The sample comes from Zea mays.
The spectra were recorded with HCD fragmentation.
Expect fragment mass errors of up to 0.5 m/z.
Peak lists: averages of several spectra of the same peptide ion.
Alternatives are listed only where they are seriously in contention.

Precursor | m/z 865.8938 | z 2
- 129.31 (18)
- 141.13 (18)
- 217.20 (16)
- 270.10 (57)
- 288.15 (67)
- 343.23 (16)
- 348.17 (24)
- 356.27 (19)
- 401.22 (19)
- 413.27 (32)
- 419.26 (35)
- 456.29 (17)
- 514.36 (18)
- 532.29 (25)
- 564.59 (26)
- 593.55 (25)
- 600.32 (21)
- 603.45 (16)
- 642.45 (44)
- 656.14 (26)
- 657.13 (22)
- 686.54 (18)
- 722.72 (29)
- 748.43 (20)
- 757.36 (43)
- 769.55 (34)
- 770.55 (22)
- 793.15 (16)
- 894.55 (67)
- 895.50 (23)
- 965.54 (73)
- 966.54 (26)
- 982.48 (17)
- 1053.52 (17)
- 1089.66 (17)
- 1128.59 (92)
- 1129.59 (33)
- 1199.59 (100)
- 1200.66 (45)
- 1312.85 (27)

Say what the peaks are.
y3 413.27 | y5 642.45 | y6 757.36 | y7 894.55 | y8 965.54 | y9 1128.59 | y10 1199.59 | y10++ 600.32 | y11 1312.85 | y12++ 722.72 | b3 288.15 | b4 419.26 | b5 532.29 | b6 603.45 | b10 1089.66 | b14++ 793.15 | b2-H2O 141.13 | b3-H2O 270.10 | b4-H2O 401.22 | b5-H2O 514.36 | b7-H2O 748.43 | y7 isotope 895.50 | y8 isotope 966.54 | y9 isotope 1129.59 | y10 isotope 1200.66

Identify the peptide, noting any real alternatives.
* ASEMLAYAHDTQHEK	99%

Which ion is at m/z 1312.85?
m/z 1312.85: y11, the last 11 residues (LAYAHDTQHEK), charge 1+.

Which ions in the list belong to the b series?
b3, b4, b5, b6, b10 and b14.

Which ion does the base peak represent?
That peak, m/z 1199.59, is y10: the last 10 residues (AYAHDTQHEK), charge 1+.

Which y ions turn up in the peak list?
y3, y5, y6, y7, y8, y9, y10, y11 and y12.